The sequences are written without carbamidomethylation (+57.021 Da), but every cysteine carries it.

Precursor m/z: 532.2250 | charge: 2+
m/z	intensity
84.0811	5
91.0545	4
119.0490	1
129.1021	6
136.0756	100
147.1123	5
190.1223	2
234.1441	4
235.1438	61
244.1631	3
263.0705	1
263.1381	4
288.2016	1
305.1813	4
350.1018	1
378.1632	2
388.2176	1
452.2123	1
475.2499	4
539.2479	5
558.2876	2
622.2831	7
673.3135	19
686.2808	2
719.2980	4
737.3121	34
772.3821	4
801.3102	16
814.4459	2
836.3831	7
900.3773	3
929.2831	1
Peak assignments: immonium K-17 = 84.08, y1-18 = 129.10, immonium Y = 136.08, y1 = 147.11, y2 = 234.14, a2 = 235.14, internal DM[Oxidation] = 263.07, b2 = 263.14, y3 = 305.18, internal DM[Oxidation]S = 350.10, b3 = 378.16, y4-64 = 388.22, y4 = 452.21, y5-64 = 475.25, y5 = 539.25, y6-64 = 622.28, y6 = 686.28, y7-64 = 737.31, y7 = 801.31, y8-64 = 836.38, y8 = 900.38
Match: YVDM[Oxidation]SM[Oxidation]ASK (prob. 0.99)
Molecular formula: C43H70N10O17S2
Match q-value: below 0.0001
Protein's organism: Mytilus edulis
Measured neutral mass: 1062.435 Da

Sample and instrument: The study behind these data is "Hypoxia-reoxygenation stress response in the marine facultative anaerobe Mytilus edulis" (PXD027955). organism=Mytilus edulis. Experimental condition: material: digestive gland mitochondria; extract: phosphoprotein enrichment; treatment: normoxic control. The protease used was trypsin. Acquisition instrument: Q Exactive.